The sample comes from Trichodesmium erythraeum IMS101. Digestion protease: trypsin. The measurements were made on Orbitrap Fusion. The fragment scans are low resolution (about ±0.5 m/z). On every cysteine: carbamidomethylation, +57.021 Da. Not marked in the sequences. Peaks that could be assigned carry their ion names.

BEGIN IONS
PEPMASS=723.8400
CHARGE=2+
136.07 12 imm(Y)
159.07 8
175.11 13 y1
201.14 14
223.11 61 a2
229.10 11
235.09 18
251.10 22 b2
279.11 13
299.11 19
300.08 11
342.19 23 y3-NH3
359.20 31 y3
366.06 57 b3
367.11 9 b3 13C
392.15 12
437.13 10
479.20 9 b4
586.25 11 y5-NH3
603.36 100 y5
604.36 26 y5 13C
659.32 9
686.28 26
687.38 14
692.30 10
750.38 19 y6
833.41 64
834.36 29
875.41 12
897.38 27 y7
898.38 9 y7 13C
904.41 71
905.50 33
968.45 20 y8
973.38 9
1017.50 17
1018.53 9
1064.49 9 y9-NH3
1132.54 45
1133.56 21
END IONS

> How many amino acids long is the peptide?
Number of residues: 12.

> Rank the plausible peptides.
SYDLAFM[Oxidation]PFPSR (confidence 99%)

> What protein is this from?
Methyltransferase small domain-containing protein (Tery_4387, Q10WJ8), residues 143 to 154.

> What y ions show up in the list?
y1, y3, y5, y6, y7 and y8.

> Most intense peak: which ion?
m/z 603.36, ion y5, the last 5 residues (PFPSR), charge 1+.